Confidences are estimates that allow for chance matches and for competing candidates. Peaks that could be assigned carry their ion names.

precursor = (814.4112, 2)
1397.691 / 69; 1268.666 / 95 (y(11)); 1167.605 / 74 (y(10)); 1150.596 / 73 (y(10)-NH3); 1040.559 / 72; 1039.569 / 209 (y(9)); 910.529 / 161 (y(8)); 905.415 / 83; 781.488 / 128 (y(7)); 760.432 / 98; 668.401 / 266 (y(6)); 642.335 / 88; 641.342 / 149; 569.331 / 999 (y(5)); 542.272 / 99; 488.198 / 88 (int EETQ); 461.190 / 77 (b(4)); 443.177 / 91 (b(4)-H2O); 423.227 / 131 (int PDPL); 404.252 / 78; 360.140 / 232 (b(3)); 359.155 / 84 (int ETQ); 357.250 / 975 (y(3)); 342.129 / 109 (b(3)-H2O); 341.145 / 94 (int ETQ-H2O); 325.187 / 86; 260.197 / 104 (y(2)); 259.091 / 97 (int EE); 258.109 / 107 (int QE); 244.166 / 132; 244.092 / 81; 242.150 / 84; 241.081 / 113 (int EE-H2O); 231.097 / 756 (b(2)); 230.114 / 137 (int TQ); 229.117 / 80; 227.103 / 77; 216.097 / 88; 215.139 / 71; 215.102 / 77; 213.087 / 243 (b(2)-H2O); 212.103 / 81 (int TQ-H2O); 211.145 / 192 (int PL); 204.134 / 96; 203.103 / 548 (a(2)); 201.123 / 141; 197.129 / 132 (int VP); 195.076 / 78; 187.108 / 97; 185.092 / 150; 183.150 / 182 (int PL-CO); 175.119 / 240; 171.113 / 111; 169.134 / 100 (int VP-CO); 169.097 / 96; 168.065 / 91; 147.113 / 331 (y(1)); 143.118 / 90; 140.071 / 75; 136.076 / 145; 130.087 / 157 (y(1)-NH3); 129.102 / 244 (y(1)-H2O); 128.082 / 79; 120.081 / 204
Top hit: TEETQEEIVPDPLK
Confidence in the match: confident, 99%
Molecular formula: C70H114N16O28
Monoisotopic mass: 1626.7988 Da
Backbone bonds with an ion: 11 of 13
Species: Caenorhabditis elegans

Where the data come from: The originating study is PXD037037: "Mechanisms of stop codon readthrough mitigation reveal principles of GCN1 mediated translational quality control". The study covers Caenorhabditis elegans and Homo sapiens. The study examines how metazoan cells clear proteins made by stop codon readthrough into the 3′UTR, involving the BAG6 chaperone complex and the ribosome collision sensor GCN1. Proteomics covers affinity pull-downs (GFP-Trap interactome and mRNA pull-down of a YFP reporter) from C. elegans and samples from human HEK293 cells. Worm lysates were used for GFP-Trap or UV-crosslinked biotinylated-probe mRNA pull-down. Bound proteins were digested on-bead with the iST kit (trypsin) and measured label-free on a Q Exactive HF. Digestion: trypsin. Mass spectrometer: Q Exactive HF. Fragmentation method: HCD.